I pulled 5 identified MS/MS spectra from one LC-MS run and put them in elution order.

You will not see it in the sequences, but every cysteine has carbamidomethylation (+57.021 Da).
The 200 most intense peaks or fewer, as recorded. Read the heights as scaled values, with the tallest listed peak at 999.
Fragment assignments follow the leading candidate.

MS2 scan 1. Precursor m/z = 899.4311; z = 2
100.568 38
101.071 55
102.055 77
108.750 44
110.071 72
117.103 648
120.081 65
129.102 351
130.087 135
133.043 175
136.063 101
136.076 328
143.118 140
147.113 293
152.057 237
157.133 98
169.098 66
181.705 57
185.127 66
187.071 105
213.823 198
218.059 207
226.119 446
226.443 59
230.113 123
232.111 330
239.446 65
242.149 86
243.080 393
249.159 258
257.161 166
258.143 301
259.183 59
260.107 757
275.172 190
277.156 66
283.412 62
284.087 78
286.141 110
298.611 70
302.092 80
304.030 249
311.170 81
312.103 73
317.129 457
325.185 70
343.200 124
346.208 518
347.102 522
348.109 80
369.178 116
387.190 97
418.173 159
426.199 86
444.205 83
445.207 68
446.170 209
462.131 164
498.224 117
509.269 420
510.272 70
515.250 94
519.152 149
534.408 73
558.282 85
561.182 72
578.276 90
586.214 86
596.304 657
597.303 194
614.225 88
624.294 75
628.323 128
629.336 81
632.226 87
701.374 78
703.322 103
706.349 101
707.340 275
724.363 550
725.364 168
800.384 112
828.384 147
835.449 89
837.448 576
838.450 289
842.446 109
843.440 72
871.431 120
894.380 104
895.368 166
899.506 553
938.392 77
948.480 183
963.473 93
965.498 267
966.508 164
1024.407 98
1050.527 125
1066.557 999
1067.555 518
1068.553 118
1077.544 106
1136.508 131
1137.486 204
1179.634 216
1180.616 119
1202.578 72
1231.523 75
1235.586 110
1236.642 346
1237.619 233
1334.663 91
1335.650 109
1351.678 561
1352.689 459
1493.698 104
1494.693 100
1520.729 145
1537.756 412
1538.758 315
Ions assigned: 101.071 = Q immonium, 102.055 = E immonium, 129.102 = y1-H2O, 130.087 = y1-NH3, 133.043 = C(cam) immonium, 136.076 = Y immonium, 147.113 = y1, 187.071 = int(GE), 218.059 = int(CG), 230.113 = int(TQ), 232.111 = a2, 242.149 = int(QL), 257.161 = y2-H2O, 258.143 = y2-NH3, 260.107 = b2, 275.172 = y2, 286.141 = int(N[Deamidated]GI), 317.129 = b3, 325.185 = int(ITQ-H2O), 343.200 = int(ITQ), 346.208 = y3, 347.102 = int(CGE), 348.109 = int(CGE) isotope, 387.190 = int(N[Deamidated]GIT), 418.173 = a4, 446.170 = b4, 462.131 = int(CGEN[Deamidated]), 509.269 = y4, 510.272 = y4 isotope, 596.304 = y5, 597.303 = y5 isotope, 706.349 = y6-H2O, 707.340 = y6-NH3, 724.363 = y6, 725.364 = y6 isotope, 837.448 = y7, 838.450 = y7 isotope, 948.480 = y8-NH3, 965.498 = y8, 966.508 = y8 isotope, 1066.557 = y9, 1067.555 = y9 isotope, 1068.553 = y9 2nd isotope, 1179.634 = y10, 1236.642 = y11, 1334.663 = y12-NH3, 1351.678 = y12, 1352.689 = y12 isotope, 1520.729 = y14-NH3, 1537.756 = y14, 1538.758 = y14 isotope
Proposed peptide: VCGEN[Deamidated]GITQLQSYAQK selected as M+1
How sure: 0.90
Not ruled out: none

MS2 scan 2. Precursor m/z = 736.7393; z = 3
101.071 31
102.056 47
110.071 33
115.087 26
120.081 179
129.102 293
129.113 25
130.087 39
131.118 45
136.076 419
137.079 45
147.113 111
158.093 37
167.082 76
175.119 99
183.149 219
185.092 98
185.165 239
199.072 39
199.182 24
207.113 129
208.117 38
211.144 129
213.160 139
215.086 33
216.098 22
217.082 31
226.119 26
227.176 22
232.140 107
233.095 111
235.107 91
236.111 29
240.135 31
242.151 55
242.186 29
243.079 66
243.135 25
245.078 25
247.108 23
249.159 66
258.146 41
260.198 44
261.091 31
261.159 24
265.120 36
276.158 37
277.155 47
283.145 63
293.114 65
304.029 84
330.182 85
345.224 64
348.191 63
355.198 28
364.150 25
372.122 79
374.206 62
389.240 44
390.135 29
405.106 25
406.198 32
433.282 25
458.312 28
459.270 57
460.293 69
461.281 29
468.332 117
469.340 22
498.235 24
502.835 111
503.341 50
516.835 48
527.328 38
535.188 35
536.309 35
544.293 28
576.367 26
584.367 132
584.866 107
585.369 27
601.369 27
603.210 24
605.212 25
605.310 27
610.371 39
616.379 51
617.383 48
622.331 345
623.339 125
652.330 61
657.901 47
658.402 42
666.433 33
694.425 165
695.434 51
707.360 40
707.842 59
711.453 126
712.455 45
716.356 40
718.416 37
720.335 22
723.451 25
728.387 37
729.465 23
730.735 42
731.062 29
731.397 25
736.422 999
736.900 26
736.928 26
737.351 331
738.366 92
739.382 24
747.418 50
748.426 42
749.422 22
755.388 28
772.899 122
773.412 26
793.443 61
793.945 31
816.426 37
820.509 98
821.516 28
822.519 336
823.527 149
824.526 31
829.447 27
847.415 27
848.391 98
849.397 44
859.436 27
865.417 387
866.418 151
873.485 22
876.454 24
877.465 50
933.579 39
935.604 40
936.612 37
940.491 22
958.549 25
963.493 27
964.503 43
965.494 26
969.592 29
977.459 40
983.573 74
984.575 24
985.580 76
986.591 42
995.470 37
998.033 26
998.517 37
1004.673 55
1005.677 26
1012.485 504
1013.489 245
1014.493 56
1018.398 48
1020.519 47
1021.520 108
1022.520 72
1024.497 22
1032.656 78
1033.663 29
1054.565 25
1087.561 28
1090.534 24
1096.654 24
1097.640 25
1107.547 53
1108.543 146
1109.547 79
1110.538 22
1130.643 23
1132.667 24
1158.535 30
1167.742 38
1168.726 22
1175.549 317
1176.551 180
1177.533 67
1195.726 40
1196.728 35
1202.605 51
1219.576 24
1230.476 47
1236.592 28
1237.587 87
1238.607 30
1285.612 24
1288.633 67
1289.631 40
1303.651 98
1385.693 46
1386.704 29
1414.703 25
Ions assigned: 101.071 = Q immonium, 102.056 = E immonium, 120.081 = F immonium, 129.113 = R immonium, 136.076 = Y immonium, 137.079 = Y immonium isotope, 158.093 = y1-NH3, 175.119 = y1, 183.149 = int(PL-CO), 185.165 = a2, 211.144 = int(PL), 213.160 = b2, 232.140 = y2, 240.135 = int(EK-H2O), 249.159 = int(LY-CO), 258.146 = int(EK), 277.155 = int(LY), 345.224 = y3, 355.198 = int(PEK), 374.206 = int(PLY), 459.270 = y4, 460.293 = b8 2+, 468.332 = b4, 469.340 = b4 isotope, 498.235 = y8-NH3 2+, 516.835 = b9 2+, 605.310 = y5-NH3, 622.331 = y5, 623.339 = y5 isotope, 666.433 = a6, 694.425 = b6, 695.434 = b6 isotope, 720.335 = y6-NH3, 730.735 = p-NH3 3+, 793.443 = b13 2+, 793.945 = b13 2+ isotope, 822.519 = b7, 823.527 = b7 isotope, 824.526 = b7 2nd isotope, 848.391 = y7-NH3, 849.397 = y7-NH3 isotope, 865.417 = y7, 866.418 = y7 isotope, 998.033 = y16 2+, 1012.485 = y8, 1013.489 = y8 isotope, 1014.493 = y8 2nd isotope, 1032.656 = b9, 1033.663 = b9 isotope, 1054.565 = y17 2+, 1175.549 = y9, 1176.551 = y9 isotope, 1195.726 = b10, 1196.728 = b10 isotope, 1288.633 = y10, 1289.631 = y10 isotope, 1385.693 = y11, 1386.704 = y11 isotope
Proposed peptide: VLVRPEKPLYFQDYNLGR selected as M+1
How sure: 0.99
Not ruled out: none

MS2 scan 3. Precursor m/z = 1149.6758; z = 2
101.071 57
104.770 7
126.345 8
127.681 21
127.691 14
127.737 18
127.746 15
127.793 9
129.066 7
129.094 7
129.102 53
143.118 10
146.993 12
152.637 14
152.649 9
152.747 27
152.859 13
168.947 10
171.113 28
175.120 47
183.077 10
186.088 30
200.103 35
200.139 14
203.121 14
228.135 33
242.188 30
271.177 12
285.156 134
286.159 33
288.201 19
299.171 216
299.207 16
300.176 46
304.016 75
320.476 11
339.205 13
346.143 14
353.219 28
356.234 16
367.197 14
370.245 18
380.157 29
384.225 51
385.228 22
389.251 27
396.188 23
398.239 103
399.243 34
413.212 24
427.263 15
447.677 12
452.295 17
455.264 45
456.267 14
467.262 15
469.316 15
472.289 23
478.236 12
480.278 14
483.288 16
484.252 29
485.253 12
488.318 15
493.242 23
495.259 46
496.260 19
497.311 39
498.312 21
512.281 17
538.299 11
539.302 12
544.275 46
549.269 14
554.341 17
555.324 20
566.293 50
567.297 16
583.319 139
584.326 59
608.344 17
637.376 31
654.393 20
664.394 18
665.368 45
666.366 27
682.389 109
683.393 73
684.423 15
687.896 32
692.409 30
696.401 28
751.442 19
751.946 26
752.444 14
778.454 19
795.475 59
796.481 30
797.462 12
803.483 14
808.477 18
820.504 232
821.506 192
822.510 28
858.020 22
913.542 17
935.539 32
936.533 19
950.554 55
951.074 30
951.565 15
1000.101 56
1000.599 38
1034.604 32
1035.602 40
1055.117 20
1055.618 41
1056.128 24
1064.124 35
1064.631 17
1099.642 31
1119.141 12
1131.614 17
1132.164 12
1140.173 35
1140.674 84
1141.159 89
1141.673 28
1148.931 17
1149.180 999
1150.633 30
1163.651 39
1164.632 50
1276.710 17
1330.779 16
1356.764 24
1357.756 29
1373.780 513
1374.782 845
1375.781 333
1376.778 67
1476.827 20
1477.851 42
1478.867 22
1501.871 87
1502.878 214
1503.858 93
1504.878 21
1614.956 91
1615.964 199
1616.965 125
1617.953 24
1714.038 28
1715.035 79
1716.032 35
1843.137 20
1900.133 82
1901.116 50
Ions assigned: 101.071 = Q immonium, 143.118 = a2, 171.113 = b2, 175.120 = y1, 271.177 = a3, 285.156 = int(QVG), 286.159 = int(QVG) isotope, 288.201 = y2, 299.171 = b3, 300.176 = b3 isotope, 370.245 = a4, 384.225 = int(VGQV), 385.228 = int(VGQV) isotope, 389.251 = y3, 398.239 = b4, 399.243 = b4 isotope, 413.212 = int(QVGQ), 427.263 = a5, 455.264 = b5, 456.267 = b5 isotope, 469.316 = int(QVLK), 488.318 = y4, 555.324 = a6, 566.293 = b6-NH3, 567.297 = b6-NH3 isotope, 583.319 = b6, 584.326 = b6 isotope, 654.393 = a7, 665.368 = b7-NH3, 666.366 = b7-NH3 isotope, 682.389 = b7, 683.393 = b7 isotope, 692.409 = y6, 751.442 = y13 2+, 751.946 = y13 2+ isotope, 752.444 = y13 2+ 2nd isotope, 778.454 = b8-NH3, 795.475 = b8, 796.481 = b8 isotope, 803.483 = y7-NH3, 820.504 = y7, 821.506 = y7 isotope, 822.510 = y7 2nd isotope, 935.539 = y8, 1034.604 = y9, 1035.602 = y9 isotope, 1055.117 = y19-NH3 2+, 1055.618 = y19-NH3 2+ isotope, 1056.128 = y19-NH3 2+ 2nd isotope, 1140.173 = p-NH3 2+, 1140.674 = p-NH3 2+ isotope, 1163.651 = y10, 1276.710 = y11, 1356.764 = y12-NH3, 1357.756 = y12-NH3 isotope, 1373.780 = y12, 1374.782 = y12 isotope, 1375.781 = y12 2nd isotope, 1376.778 = y12 3rd isotope, 1476.827 = b14, 1501.871 = y13, 1502.878 = y13 isotope, 1614.956 = y14, 1615.964 = y14 isotope, 1616.965 = y14 2nd isotope, 1714.038 = y15, 1715.035 = y15 isotope, 1716.032 = y15 2nd isotope
Proposed peptide: VAQVGQVLKPIEVDKGFVTLR selected as M+2
How sure: 0.99
Not ruled out: none

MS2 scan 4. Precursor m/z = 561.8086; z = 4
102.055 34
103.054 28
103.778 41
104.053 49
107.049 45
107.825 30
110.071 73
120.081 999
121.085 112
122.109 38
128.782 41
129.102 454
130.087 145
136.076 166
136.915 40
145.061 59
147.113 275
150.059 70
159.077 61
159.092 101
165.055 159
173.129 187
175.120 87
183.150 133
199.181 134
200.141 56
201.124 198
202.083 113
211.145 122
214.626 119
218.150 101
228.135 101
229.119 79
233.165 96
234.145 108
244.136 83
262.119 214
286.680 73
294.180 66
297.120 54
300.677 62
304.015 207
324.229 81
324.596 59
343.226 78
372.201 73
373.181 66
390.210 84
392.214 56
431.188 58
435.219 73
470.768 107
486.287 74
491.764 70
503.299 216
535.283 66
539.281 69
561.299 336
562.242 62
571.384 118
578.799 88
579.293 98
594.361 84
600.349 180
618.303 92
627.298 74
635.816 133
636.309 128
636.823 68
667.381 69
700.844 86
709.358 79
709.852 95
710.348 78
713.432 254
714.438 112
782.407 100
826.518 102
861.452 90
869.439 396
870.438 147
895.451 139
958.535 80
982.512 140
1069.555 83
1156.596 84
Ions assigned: 120.081 = F immonium, 121.085 = F immonium isotope, 129.102 = y1-H2O, 130.087 = y1-NH3, 147.113 = y1, 159.077 = int(SA), 173.129 = int(SI-CO), 183.150 = int(IP-CO), 201.124 = int(SI), 202.083 = int(NS), 211.145 = int(IP), 234.145 = y2, 262.119 = b2, 300.677 = b5 2+, 324.229 = int(IPL), 372.201 = b3-H2O, 373.181 = b3-NH3, 390.210 = b3, 392.214 = y4, 435.219 = y8 2+, 491.764 = y9 2+, 503.299 = b4, 535.283 = y10 2+, 539.281 = y5, 578.799 = y11 2+, 600.349 = b5, 627.298 = y12-NH3 2+, 635.816 = y12 2+, 667.381 = y6, 700.844 = y13-NH3 2+, 709.358 = y13 2+, 713.432 = b6, 714.438 = b6 isotope, 782.407 = y7, 826.518 = b7, 869.439 = y8, 870.438 = y8 isotope, 982.512 = y9, 1069.555 = y10, 1156.596 = y11
Proposed peptide: FNKIPLIFNSSISDKFSASK selected as M+1
How sure: 0.99
Not ruled out: none

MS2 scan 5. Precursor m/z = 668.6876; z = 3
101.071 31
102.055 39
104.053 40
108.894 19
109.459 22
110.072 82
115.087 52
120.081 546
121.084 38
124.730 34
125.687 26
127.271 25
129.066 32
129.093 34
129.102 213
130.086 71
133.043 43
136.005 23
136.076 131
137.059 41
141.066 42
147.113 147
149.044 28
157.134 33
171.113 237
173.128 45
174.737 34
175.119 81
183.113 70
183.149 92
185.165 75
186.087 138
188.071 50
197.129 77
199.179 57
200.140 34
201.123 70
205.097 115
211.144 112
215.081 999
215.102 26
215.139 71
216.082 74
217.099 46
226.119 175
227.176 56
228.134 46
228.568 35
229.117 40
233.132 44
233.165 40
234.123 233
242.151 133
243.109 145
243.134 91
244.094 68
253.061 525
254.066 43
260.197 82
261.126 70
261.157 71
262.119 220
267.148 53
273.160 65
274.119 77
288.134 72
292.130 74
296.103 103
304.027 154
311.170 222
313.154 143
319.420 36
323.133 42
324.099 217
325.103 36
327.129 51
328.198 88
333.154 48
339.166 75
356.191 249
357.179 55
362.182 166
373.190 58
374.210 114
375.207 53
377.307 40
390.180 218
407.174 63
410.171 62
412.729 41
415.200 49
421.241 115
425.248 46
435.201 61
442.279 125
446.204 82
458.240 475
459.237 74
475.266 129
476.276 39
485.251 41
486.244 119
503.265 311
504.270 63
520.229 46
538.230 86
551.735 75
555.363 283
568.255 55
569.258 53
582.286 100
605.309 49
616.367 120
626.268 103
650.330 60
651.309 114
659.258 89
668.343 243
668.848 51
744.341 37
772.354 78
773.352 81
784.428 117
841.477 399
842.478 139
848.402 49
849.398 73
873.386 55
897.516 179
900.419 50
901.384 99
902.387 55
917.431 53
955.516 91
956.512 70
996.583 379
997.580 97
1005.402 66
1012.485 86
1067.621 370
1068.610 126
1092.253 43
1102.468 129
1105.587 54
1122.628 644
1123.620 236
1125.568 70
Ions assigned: 101.071 = Q immonium, 102.055 = E immonium, 120.081 = F immonium, 121.084 = F immonium isotope, 129.102 = y1-H2O, 130.086 = y1-NH3, 147.113 = y1, 205.097 = b2, 260.197 = y2, 274.119 = b3-H2O, 292.130 = b3, 373.190 = b4-H2O, 412.729 = y7-NH3 2+, 421.241 = y7 2+, 616.367 = y5, 841.477 = y7, 842.478 = y7 isotope, 848.402 = b8, 849.398 = b8 isotope, 917.431 = b9-H2O, 955.516 = y8, 956.512 = y8 isotope, 1068.610 = y9
Proposed peptide: FGSVIENTSLNPQINELK selected as M+1
How sure: 0.98
Not ruled out: none

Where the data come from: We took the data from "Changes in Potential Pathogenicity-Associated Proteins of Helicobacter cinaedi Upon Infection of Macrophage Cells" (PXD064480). The sample comes from Helicobacter cinaedi CCUG 18818 = ATCC BAA-847. Bacterial cells lysed in SDS/urea, reduced with DTT, alkylated with iodoacetamide, trypsin digested, StageTip desalted; nanoLC on 50 cm C18 column, Q Exactive HF-X DDA top-15 HCD; Mascot and X! Tandem search. Recorded for this sample: strain: ATCC BAA-847. Digestion enzyme: trypsin.